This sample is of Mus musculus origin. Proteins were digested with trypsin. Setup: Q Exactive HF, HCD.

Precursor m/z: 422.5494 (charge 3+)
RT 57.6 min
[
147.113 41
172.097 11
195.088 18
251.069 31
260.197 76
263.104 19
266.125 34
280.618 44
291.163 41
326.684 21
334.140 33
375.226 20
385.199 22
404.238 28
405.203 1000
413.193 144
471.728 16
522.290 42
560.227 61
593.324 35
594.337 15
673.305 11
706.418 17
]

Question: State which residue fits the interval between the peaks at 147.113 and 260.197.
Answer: The gap is 113.084, which matches leucine or isoleucine (L/I), residue mass 113.084.

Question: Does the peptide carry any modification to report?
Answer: Yes, the peptide is modified: oxidation on M5.

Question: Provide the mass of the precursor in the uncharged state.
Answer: (m/z − 1.00728) × 3 = 1264.626 Da.

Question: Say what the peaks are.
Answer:
| m/z | ion |
|---|---|
| 147.113 | y1 +K |
| 260.197 | y2 +L |
| 375.226 | y3 +D |
| 522.290 | y4 +F |
| 593.324 | y5 +A |
| 706.418 | y6 +L |
| 195.088 | b2 +HG |
| 266.125 | b3 +A |
| 413.193 | b4 +F |
| 560.227 | b5 +M(ox) |
| 280.618 | b5++ |
| 673.305 | b6 +L |
| 385.199 | a4 |
| 334.140 | AFD internal |

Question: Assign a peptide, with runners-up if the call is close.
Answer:
1. HGAFM(ox)LAFDLK (99%)

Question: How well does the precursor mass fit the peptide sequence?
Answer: Computed m/z 422.5498, giving -0.8 ppm error.

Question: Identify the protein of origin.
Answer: Alpha-1-acid glycoprotein 2 (Orm2, P07361), residues 126 to 136 (shared; other genes: 1).